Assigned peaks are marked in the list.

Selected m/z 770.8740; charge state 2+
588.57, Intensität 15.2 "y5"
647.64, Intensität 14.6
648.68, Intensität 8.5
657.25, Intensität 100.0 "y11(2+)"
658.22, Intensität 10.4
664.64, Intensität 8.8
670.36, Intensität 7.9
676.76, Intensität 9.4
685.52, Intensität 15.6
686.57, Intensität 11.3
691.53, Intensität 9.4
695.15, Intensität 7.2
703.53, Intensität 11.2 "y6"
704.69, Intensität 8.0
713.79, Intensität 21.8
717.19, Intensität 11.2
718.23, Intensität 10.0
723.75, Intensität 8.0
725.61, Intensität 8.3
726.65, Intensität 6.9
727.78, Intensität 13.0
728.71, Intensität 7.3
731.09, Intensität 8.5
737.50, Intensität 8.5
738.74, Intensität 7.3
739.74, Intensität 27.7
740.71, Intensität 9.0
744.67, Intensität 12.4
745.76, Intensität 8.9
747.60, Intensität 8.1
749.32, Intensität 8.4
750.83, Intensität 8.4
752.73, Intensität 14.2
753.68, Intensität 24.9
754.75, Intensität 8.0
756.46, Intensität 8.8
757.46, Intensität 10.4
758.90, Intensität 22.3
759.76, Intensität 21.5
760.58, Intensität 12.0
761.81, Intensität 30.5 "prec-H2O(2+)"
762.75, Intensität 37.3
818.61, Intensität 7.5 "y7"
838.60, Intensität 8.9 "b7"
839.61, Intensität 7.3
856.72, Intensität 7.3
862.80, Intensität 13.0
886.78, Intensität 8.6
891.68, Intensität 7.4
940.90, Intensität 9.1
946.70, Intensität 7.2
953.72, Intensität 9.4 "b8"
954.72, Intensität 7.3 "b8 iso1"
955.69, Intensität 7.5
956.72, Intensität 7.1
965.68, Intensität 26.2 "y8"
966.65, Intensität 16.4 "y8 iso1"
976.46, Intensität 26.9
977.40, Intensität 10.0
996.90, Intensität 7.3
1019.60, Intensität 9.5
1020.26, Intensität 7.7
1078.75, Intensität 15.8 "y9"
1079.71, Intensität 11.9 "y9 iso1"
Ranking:
  DLPHLFDDQGIDR 99%
Precursor error: +1.1 ppm; Share of listed intensity explained: 30%; Backbone bonds with an ion: 6 of 12; Residues the ladder does not order: D1-L2, P3-H4, Q9-R13

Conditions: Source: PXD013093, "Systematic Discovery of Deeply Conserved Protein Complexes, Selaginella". Derived from Selaginella moellendorffii. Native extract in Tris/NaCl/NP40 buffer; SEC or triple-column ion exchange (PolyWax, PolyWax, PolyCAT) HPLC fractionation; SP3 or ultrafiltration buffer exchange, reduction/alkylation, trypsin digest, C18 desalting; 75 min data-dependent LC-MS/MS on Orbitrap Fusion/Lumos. Recorded for this sample: run type: fraction series; material: green tissue; extract: native protein extract, size exclusion chromatography; fraction: SEC fraction 20. Proteins were subjected to digestion with trypsin. MS used: Orbitrap Fusion Lumos. The fragment scans are low resolution (about ±0.5 m/z).